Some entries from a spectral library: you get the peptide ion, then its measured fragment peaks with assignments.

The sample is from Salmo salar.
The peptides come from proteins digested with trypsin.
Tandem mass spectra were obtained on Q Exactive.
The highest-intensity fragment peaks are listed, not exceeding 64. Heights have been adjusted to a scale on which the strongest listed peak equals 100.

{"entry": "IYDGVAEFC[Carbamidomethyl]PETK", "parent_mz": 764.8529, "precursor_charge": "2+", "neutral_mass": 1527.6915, "m_z": [201.123, 210.025, 248.160, 249.160, 272.124, 277.154, 328.151, 336.119, 387.131, 389.181, 407.193, 456.246, 458.272, 474.256, 488.184, 520.275, 602.977, 613.344, 616.276, 617.259, 634.286, 700.379, 723.875, 781.353, 790.410, 893.385, 898.421, 903.447, 910.399, 931.464, 981.435, 1080.499, 1137.532, 1252.551, 1415.606], "h": [21, 41, 31, 74, 25, 17, 16, 22, 11, 11, 16, 9, 14, 100, 7, 9, 3, 4, 10, 12, 28, 4, 2, 29, 17, 2, 3, 7, 24, 3, 69, 4, 19, 30, 7], "label": ["", "", "y2", "a2", "internal DGV", "b2", "internal PET", "internal YDG", "internal C[Carbamidomethyl]PE", "", "", "y4-H2O", "", "y4", "", "", "", "", "y5-H2O", "y5-NH3", "y5", "", "", "y6", "", "", "", "", "y7", "", "y8", "y9", "y10", "y11", "y12"]}
Assignment confidence: confident, 99%